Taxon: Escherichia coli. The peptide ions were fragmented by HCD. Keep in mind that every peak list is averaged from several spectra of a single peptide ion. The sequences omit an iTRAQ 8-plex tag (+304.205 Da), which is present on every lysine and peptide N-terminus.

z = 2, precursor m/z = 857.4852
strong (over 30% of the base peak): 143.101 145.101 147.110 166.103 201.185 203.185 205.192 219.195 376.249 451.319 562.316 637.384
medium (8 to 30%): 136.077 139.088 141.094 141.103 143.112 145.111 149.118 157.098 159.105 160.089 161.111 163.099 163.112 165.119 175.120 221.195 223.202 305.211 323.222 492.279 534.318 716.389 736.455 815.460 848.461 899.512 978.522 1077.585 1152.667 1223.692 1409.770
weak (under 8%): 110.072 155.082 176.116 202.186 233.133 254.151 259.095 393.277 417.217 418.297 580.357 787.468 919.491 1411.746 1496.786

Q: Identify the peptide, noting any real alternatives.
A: ADAPGVYVGEK (99%)

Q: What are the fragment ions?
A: Y immonium (136.077), internal-PGV (254.151), intact tag (305.211), b1+ (376.249), internal-PGVY (417.217), y1+ (451.319), a3+ (534.318), b3+ (562.316), y2+ (580.357), y3+ (637.384), b5+ (716.389), y4+ (736.455), a6+ (787.468), b6+ (815.460), y5+ (899.512), b7+ (978.522), b8+ (1077.585), y8+ (1152.667), y9+ (1223.692)

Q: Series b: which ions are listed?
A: b1, b3, b5, b6, b7 and b8.